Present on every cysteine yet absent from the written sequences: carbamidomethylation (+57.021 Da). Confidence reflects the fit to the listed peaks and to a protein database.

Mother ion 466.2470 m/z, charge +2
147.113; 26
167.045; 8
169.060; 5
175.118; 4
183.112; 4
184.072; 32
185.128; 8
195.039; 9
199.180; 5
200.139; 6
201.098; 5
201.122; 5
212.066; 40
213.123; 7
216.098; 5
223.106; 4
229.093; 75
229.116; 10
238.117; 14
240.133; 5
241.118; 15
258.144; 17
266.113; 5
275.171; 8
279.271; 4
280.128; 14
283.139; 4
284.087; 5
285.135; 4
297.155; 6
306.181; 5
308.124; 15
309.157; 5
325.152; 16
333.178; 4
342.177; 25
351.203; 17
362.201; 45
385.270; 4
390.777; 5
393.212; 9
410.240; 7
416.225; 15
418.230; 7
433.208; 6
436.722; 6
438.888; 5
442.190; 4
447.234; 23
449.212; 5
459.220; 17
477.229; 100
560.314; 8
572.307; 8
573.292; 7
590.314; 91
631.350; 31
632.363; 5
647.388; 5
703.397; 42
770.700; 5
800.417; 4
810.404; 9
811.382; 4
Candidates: {"NNLIDSQK": "99%"}
Elemental formula: C38H66N12O15 | Theoretical neutral mass: 930.4771 Da | Explained intensity: 58% | Bond coverage: 6 of 7 | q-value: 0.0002 | Source protein: Ribose 5-phosphate isomerase B (rpiB, Q6MLK0) | Protein's organism: Bdellovibrio bacteriovorus | Precursor neutral mass: 930.479 Da | Residues whose order the peaks leave open: none
Interpreted peaks:
147.113: y1
201.098: a2
212.066: b2-17
216.098: internal-SQ
229.093: b2
258.144: y2-17
275.171: y2
325.152: b3-17
342.177: b3
362.201: y3
459.220: y4-18
477.229: y4
572.307: y5-18
573.292: y5-17
590.314: y5
703.397: y6
800.417: y7-17

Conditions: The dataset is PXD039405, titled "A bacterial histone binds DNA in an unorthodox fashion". Experimental condition: organism: Bdellovibrio bacteriovorus; material: cells; extract: whole cell extract; method: Q Exactive, HCD, 120 min gradient. Proteolytic enzyme: trypsin. For these spectra the fragmentation method was HCD.